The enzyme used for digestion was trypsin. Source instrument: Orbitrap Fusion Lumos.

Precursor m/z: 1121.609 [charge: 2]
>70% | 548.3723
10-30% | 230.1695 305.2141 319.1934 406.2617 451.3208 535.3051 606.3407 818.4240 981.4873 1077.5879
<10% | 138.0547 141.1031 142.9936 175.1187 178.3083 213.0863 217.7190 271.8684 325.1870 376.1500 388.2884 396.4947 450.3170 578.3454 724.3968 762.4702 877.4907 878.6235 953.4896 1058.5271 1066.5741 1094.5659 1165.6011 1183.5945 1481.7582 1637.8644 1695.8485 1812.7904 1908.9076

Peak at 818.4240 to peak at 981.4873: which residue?
That is a gap of 163.0633, so it matches tyrosine (Y) (residue mass 163.0633).

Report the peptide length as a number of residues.
The peptide has 15 residues.

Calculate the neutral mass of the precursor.
Neutral mass: 2241.203 Da; formula: (m/z − 1.00728) × 2.

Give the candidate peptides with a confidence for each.
[+304.2071]-TEAPDYLATVDVDPK[+304.2071]
Match probability: 99%
Could also be: none

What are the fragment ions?
internal-PD = 213.0863, whole tag = 305.2141, internal-PDY = 376.1500, b1 = 406.2617, y1 = 451.3208, b2 = 535.3051, y2 = 548.3723, a3 = 578.3454, b3 = 606.3407, y4 = 762.4702, b5 = 818.4240, y5 = 877.4907, a6 = 953.4896, b6 = 981.4873, a7 = 1066.5741, b7 = 1094.5659, b8 = 1165.6011